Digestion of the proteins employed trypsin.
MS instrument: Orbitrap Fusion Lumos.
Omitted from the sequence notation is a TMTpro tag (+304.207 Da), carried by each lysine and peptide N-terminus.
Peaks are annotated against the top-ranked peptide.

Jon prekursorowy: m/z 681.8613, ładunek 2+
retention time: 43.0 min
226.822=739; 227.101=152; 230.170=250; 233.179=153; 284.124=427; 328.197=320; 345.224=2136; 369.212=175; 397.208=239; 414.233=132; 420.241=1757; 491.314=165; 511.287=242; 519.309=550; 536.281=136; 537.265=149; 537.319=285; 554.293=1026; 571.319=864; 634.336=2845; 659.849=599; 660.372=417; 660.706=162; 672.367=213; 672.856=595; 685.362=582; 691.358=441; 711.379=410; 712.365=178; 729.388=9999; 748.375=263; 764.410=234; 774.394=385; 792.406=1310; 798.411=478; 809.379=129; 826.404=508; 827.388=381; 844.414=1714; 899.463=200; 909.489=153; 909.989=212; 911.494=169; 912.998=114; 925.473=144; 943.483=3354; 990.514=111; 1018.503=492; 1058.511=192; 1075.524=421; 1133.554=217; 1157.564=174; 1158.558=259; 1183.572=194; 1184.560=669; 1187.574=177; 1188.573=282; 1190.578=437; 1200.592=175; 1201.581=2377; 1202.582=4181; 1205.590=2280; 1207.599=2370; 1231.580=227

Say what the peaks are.
227.101 = int. PE | 284.124 = int. PEG | 328.197 = y3-NH3+ | 345.224 = y3+ | 397.208 = int. PEGL | 420.241 = b1+ | 491.314 = a2+ | 519.309 = b2+ | 554.293 = y5-NH3+ | 571.319 = y5+ | 634.336 = b3+ | 672.367 = y6+ | 672.856 = prec-H2O++ | 691.358 = b4+ | 711.379 = y7-H2O+ | 712.365 = y7-NH3+ | 729.388 = y7+ | 764.410 = a5+ | 774.394 = b5-H2O+ | 792.406 = b5+ | 826.404 = y8-H2O+ | 827.388 = y8-NH3+ | 844.414 = y8+ | 925.473 = y9-H2O+ | 943.483 = y9+ | 1018.503 = b7+ | 1075.524 = b8+

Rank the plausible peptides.
DVN[Deamidated]GTPEGLR
Confidence: 0.99
Alternative assignments: none in contention

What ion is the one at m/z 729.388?
For m/z 729.388, the assignment is y7+: the last 7 residues (GTPEGLR), charge 1+.

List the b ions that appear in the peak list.
b1, b2, b3, b4, b5, b7 and b8.

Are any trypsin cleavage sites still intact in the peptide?
Missed sites: 0.

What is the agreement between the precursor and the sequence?
Using the theoretical m/z of 681.8629, one obtains an error of -2.3 ppm.